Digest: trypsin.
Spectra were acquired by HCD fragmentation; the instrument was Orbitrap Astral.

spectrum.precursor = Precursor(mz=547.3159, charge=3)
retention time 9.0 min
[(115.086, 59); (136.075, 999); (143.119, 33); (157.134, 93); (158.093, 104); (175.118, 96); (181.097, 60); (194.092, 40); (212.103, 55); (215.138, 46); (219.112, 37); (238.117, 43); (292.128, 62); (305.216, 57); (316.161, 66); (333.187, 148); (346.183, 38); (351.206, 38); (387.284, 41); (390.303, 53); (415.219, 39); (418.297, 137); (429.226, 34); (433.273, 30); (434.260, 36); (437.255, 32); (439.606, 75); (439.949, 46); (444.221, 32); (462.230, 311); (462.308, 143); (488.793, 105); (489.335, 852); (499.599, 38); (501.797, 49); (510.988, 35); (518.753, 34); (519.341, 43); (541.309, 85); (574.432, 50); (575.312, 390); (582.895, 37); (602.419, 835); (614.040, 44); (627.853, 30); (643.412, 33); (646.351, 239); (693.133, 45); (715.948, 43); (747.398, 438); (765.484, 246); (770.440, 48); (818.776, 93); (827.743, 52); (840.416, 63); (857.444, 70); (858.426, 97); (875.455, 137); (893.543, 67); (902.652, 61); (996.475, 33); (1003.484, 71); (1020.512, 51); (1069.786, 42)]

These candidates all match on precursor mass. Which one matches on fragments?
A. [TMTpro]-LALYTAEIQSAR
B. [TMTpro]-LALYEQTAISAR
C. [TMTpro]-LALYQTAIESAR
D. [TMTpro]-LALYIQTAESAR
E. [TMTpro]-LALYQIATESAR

Candidate C: [TMTpro]-LALYQTAIESAR. Matching the b and y ions to the spectrum gives 7 for A, 7 for B, 12 for C, 8 for D and 10 for E.

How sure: almost certain, 99%
Peak assignments: 175.118 (y1+); 333.187 (y3+); 462.230 (y4+); 575.312 (y5+); 646.351 (y6+); 747.398 (y7+); 875.455 (y8+); 418.297 (b1+); 489.335 (b2+); 602.419 (b3+); 765.484 (b4+); 893.543 (b5+); 158.093 (y1-NH3+); 316.161 (y3-NH3+); 444.221 (y4-H2O+); 857.444 (y8-H2O+); 858.426 (y8-NH3+); 429.226 (y8-H2O++); 1020.512 (y9-H2O+); 390.303 (a1+); 541.309 (prec-H2O+++); 292.128 (int YQ); 415.219 (int TAIE); 136.075 (Y immonium); 305.216 (cleaved tag)